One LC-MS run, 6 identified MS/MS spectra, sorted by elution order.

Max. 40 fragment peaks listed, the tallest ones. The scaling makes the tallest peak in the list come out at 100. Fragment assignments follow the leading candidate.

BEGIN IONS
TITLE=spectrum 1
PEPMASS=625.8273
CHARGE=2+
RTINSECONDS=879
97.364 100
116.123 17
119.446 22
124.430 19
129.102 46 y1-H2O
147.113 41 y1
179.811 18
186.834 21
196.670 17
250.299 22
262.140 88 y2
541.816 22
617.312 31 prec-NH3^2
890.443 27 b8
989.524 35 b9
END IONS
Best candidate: NFRTATQAVDK
Est. probability: 90%

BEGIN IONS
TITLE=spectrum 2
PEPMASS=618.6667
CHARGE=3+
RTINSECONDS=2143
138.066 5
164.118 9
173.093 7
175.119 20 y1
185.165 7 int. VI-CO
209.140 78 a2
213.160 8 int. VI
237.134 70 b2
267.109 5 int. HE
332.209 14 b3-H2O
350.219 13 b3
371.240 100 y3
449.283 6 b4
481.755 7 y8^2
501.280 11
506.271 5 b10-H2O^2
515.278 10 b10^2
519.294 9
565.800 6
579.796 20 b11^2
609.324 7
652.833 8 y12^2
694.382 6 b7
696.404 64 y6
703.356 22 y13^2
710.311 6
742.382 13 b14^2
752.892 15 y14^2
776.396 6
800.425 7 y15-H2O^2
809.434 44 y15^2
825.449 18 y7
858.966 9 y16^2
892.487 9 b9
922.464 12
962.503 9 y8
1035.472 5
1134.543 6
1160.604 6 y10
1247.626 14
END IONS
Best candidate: HVIVTSGPTHEPIDPVR
Est. probability: 99%

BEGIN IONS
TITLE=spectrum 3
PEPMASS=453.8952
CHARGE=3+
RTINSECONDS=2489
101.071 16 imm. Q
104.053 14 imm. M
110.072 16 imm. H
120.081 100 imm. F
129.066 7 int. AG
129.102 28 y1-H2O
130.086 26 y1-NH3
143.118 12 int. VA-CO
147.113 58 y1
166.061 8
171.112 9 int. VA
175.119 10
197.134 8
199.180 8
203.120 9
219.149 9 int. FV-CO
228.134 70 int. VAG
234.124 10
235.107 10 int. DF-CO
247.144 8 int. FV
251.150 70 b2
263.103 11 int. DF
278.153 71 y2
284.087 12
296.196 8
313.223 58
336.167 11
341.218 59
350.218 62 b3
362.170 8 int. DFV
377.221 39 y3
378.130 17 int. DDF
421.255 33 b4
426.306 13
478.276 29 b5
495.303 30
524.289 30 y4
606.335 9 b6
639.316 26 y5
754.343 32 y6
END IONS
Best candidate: LHVAGQDDFVMK
Est. probability: 99%

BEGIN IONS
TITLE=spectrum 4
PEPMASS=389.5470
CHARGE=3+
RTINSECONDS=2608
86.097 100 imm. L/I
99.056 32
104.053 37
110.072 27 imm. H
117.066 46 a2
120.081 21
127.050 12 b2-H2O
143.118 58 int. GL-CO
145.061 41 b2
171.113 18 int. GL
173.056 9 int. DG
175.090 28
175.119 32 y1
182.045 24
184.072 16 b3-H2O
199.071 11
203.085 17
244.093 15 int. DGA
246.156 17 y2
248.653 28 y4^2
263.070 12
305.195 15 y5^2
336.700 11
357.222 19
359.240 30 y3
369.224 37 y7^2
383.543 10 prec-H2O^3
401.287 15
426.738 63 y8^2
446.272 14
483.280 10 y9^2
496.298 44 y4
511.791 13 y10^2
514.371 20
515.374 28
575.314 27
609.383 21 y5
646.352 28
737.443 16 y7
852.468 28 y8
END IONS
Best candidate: GSGLDGALHLAR
Est. probability: 99%

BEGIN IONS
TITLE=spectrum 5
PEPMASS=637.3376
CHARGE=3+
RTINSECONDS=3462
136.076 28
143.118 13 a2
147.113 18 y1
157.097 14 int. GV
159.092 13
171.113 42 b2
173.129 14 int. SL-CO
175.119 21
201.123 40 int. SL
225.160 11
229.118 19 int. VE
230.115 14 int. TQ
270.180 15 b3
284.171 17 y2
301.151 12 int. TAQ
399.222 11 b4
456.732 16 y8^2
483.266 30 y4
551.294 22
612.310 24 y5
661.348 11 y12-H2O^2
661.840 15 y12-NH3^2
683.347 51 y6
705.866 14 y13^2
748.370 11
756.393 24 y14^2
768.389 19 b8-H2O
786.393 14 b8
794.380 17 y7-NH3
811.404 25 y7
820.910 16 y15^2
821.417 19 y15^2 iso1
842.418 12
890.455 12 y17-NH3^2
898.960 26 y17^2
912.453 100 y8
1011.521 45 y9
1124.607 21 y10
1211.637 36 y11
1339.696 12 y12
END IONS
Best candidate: IGVETAQSLVTQAEAQHK
Est. probability: 99%

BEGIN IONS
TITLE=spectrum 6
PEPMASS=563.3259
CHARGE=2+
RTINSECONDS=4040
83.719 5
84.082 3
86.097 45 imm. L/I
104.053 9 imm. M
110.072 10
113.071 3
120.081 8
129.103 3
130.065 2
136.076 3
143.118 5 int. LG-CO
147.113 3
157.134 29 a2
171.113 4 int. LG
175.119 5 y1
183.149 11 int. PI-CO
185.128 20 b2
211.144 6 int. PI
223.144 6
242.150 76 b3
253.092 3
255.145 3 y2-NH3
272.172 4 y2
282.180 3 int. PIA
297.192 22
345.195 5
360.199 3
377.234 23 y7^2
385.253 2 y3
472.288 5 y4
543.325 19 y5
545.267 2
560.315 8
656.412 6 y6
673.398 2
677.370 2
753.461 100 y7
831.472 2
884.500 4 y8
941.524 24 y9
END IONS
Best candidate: ALGMPIASLPR
Est. probability: 99%

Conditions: Species sampled: Paracoccus denitrificans SD1. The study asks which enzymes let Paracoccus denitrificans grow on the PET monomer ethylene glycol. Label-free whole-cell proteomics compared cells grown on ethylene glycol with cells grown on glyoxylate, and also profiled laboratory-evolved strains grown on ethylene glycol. Experimental condition: material: cells. Proteolysis was carried out with trypsin. The measurements used Orbitrap Exploris 480 as the mass spectrometer and HCD for fragmentation.